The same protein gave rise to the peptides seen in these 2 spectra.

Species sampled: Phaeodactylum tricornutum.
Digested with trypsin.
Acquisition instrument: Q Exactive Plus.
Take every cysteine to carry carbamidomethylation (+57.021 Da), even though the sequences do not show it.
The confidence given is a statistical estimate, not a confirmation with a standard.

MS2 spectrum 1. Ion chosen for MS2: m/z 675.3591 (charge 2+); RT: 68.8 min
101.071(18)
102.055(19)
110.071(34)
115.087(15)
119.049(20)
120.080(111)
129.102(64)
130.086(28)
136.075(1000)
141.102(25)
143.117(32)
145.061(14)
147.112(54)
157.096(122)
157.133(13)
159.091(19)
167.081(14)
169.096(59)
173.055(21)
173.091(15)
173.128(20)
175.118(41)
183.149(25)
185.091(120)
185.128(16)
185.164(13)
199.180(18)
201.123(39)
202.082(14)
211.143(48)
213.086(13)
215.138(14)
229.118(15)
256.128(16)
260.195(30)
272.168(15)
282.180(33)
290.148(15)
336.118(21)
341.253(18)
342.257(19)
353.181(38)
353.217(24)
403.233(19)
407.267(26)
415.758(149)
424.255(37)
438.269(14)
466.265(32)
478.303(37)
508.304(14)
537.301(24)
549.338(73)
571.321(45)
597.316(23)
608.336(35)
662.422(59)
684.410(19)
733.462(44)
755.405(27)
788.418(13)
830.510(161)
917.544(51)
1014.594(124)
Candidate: DGYPSPAIAAFLK
Posterior probability: 99%
Alternative assignments: none close
Ion assignments: 120.080 (immonium F); 129.102 (y(1)-18); 130.086 (y(1)-17); 136.075 (immonium Y); 141.102 (int(PA-28)); 145.061 (a(2)); 147.112 (y(1)); 157.096 (int(PS-28)); 157.133 (int(AI-28)); 167.081 (int(PS-18)); 169.096 (int(PA)); 173.055 (b(2)); 185.091 (int(PS)); 185.128 (int(AI)); 256.128 (int(SPA)); 260.195 (y(2)); 282.180 (int(PAI)); 290.148 (int(AAF)); 336.118 (b(3)); 353.181 (int(PSPA)); 353.217 (int(PAIA)); 403.233 (int(IAAF)); 407.267 (y(3)); 415.758 (y(8)^2); 424.255 (int(PAIAA)); 466.265 (int(PSPAI)); 478.303 (y(4)); 537.301 (int(PSPAIA)); 549.338 (y(5)); 571.321 (int(PAIAAF)); 662.422 (y(6)); 733.462 (y(7)); 830.510 (y(8)); 917.544 (y(9)); 1014.594 (y(10))

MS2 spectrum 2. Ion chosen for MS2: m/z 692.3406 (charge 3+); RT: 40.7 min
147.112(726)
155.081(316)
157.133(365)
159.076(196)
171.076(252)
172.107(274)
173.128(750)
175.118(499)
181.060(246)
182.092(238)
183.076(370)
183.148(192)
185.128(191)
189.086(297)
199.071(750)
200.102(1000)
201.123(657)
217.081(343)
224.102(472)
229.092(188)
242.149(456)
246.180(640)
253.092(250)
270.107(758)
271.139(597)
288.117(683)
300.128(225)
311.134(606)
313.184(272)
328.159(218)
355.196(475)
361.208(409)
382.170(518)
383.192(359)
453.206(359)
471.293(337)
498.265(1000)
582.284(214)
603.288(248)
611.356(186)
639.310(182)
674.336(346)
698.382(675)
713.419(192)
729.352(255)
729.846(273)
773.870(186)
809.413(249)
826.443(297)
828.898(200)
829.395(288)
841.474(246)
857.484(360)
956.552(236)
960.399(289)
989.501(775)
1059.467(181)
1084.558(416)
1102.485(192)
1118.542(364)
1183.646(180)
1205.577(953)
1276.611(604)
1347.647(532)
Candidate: ESALQAQAASEYQSIHDVK
Posterior probability: 99%
Alternative assignments: none close
Ion assignments: 147.112 (y(1)); 157.133 (int(AL-28)); 159.076 (int(SA)); 172.107 (int(QA-28)); 173.128 (int(SI-28)); 185.128 (int(AL)); 189.086 (a(2)); 199.071 (b(2)-18); 200.102 (int(QA)); 201.123 (int(SI)); 217.081 (b(2)); 242.149 (int(LQ)); 246.180 (y(2)); 253.092 (int(HD)); 270.107 (b(3)-18); 271.139 (int(AQA)); 288.117 (b(3)); 313.184 (int(ALQ)); 328.159 (int(QAQ)); 361.208 (y(3)); 383.192 (b(4)-18); 453.206 (int(SIHD)); 498.265 (y(4)); 582.284 (b(6)-18); 603.288 (y(10)^2); 611.356 (y(5)); 698.382 (y(6)); 729.352 (y(13)-18^2); 729.846 (y(13)-17^2); 773.870 (y(14)^2); 809.413 (y(7)-17); 826.443 (y(7)); 828.898 (y(15)-18^2); 829.395 (y(15)-17^2); 989.501 (y(8)); 1118.542 (y(9)); 1205.577 (y(10)); 1276.611 (y(11)); 1347.647 (y(12))

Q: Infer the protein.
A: EF-hand domain-containing protein (PHATRDRAFT_31322, B7GEH1).

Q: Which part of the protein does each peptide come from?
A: ESALQAQAASEYQSIHDVK (248-266), DGYPSPAIAAFLK (267-279).

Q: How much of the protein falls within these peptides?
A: The coverage comes to 32 of 557 residues, or 6%.